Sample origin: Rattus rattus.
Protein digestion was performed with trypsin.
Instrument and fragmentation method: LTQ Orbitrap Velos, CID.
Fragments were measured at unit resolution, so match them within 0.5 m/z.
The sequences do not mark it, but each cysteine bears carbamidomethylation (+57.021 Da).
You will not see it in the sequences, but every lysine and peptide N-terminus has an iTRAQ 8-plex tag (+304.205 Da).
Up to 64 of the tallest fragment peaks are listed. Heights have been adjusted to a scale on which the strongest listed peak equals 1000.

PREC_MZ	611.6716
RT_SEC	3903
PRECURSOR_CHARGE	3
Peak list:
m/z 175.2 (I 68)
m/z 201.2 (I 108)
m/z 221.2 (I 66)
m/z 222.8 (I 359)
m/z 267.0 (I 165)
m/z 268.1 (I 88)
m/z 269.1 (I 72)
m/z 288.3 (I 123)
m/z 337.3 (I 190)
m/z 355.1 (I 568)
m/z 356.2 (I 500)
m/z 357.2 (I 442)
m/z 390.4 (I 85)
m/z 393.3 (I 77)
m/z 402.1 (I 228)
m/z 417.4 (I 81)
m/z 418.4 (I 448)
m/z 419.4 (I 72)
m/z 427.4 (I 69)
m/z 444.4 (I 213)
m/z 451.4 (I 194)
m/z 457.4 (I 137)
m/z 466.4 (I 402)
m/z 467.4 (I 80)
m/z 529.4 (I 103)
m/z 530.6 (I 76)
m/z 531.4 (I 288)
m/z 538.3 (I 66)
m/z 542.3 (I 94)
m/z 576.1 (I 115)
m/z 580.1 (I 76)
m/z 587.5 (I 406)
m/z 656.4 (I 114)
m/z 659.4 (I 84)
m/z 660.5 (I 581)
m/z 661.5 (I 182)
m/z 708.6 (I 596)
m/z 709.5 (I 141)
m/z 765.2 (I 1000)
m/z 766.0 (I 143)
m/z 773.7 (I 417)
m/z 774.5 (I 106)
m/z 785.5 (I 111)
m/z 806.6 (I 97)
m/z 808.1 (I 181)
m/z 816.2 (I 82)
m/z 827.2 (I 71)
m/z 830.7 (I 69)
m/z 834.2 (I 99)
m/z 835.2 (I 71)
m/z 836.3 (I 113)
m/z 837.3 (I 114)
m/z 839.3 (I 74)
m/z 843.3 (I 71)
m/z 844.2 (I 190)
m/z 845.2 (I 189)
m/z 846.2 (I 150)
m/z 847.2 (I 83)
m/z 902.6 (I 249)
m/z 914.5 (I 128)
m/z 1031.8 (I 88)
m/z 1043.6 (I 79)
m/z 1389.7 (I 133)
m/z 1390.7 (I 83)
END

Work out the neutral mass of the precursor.
With 1.00728 as the proton mass, (m/z − 1.00728) × 3 = 1831.993 Da.

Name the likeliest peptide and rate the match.
ILELEEENDRLR (prob. 0.99)

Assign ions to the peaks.
ion	m/z
y1	175.2
y2	288.3
y3	444.4
y3^2	222.8
y5^2	337.3
y6^2	402.1
y7^2	466.4
y9^2	587.5
y11^2	708.6
b1	418.4
b2	531.4
b3	660.5
b5	902.6
b6	1031.8
b9	1389.7
y3-NH3	427.4
y4-NH3	542.3
y5-NH3	656.4
y6-NH3	785.5
y7-NH3	914.5
y7-H2O^2	457.4
y8-NH3	1043.6
a1	390.4
b10^2 or b4	773.7
b1 M+1	419.4
b3 M+1	661.5
b9 M+1	1390.7

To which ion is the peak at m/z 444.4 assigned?
m/z 444.4 represents y3, namely the last 3 residues (RLR), charge 1+.

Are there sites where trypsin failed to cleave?
1 (after R10).

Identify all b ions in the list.
b1, b2, b3, b5, b6 and b9.

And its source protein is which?
Golgin B1 (Golgb1, G3V6A8, Rattus norvegicus), residues 1667 to 1678.